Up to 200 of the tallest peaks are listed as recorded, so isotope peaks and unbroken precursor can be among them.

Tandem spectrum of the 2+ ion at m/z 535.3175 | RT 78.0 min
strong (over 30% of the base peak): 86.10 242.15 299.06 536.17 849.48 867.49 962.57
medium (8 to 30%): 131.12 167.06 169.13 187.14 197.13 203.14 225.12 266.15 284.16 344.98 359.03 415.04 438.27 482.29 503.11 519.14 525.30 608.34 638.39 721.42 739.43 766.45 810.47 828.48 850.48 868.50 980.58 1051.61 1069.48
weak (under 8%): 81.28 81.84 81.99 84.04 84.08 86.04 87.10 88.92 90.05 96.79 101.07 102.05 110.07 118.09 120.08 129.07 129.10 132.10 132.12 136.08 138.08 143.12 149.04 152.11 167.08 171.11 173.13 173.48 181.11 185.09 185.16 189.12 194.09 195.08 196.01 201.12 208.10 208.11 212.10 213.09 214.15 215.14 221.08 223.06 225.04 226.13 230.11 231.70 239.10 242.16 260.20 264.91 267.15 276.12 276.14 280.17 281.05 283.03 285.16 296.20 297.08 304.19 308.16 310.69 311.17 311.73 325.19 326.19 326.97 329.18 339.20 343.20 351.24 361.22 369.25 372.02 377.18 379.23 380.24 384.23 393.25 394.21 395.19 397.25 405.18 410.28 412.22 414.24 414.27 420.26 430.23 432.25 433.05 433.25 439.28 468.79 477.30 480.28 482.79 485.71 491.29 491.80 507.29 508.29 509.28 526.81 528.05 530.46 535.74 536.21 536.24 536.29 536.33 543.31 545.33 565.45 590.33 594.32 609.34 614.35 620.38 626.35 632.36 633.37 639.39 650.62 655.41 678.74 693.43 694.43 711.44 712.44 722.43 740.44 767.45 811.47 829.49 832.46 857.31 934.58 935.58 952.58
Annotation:
90.05	y(1) +A
203.14	y(2) +I
304.19	y(3) +T
432.25	y(4) +Q
545.33	y(5) +L
632.36	y(6) +S
828.48	y(8) +PV
242.15	b(2) +LQ
339.20	b(3) +P
438.27	b(4) +V
525.30	b(5) +S
638.39	b(6) +L
766.45	b(7) +Q
867.49	b(8) +T
980.58	b(9) +I
414.24	y(4)-H2O
614.35	y(6)-H2O
810.47	y(8)-H2O
225.12	b(2)-NH3
420.26	b(4)-H2O
507.29	b(5)-H2O
620.38	b(6)-H2O
849.48	b(8)-H2O
962.57	b(9)-H2O
214.15	a(2)
410.28	a(4)
952.58	a(9)
169.13	int(PV-CO)
173.13	int(SL-CO)
187.14	int(TI-CO)
197.13	int(PV)
201.12	int(SL)
212.10	int(QT-H2O)
215.14	int(TI)
230.11	int(QT)
266.15	int(PVS-H2O)
284.16	int(PVS)
311.17	int(SLQ-H2O)
325.19	int(QPV)
329.18	int(SLQ)
343.20	int(LQT)
397.25	int(PVSL)
412.22	int(QPVS)
430.23	int(SLQT)
626.35	int(PVSLQT)
84.04	imm(Q-NH3)
86.10	imm(L/I)
101.07	imm(Q)
87.10	imm(L/I) iso1
226.13	b(2)-NH3 iso1
267.15	int(PVS-H2O) iso1
285.16	int(PVS) iso1
326.19	int(QPV) iso1
433.25	y(4) iso1
439.28	b(4) iso1
508.29	b(5)-H2O iso1
633.37	y(6) iso1
639.39	b(6) iso1
767.45	b(7) iso1
811.47	y(8)-H2O iso1
829.49	y(8) iso1
850.48	b(8)-H2O iso1
868.50	b(8) iso1
Best candidate: LQPVSLQTIA (confident)
PTMs: none; Molecular formula: C48H84N12O15; Monoisotopic mass: 1068.6179 Da; Precursor mass error: +2.4 ppm; Bond coverage: 8 of 9; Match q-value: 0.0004; Source protein: TOM1-like protein 1 (TOM1L1, O75674); Protein positions: 404-413; Measured neutral mass: 1068.620 Da

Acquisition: The sample originates from Homo sapiens. Experimental condition: run type: fraction series; strain: SK-N-MC expressing HLA-A*02:01; material: cells; health: Ewing sarcoma; treatment: untreated; extract: HLA class I peptides (bb7.2 immunoprecipitation); fraction: 2. Digestion: none; peptides measured without protease treatment. Which instrument? Orbitrap Fusion.